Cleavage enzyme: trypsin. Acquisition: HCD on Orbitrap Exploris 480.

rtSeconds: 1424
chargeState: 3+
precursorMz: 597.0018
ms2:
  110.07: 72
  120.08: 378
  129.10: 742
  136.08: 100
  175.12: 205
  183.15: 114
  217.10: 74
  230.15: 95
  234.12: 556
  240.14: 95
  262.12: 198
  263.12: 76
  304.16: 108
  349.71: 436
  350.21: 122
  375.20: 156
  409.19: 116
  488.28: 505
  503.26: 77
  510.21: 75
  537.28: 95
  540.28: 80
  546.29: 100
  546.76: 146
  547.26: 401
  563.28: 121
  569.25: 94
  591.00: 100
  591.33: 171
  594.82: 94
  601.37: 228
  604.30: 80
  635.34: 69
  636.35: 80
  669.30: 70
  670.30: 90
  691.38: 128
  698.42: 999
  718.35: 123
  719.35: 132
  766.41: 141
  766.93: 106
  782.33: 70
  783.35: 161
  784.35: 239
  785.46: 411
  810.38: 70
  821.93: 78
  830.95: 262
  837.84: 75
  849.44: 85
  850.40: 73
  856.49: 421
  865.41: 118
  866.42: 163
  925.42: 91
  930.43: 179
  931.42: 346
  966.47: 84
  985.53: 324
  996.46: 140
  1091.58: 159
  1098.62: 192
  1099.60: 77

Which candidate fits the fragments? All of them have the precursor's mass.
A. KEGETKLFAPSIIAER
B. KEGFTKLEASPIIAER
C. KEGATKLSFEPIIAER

Result: B, KEGFTKLEASPIIAER. Looking at matched b and y ions, we get 10 for A, 17 for B and 12 for C.

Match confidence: 99%
Explained peaks: {"120.08": "F immonium", "175.12": "y1", "230.15": "a2", "240.14": "b2-H2O", "304.16": "y2", "349.71": "y6²⁺", "375.20": "y3", "488.28": "y4", "537.28": "b10-H2O²⁺", "546.29": "b10²⁺", "563.28": "b5", "591.00": "precursor-H2O³⁺", "591.33": "precursor-NH3³⁺", "594.82": "b11²⁺", "601.37": "y5", "691.38": "b6", "698.42": "y6", "785.46": "y7", "830.95": "y15²⁺", "856.49": "y8", "985.53": "y9", "1091.58": "b10", "1098.62": "y10"}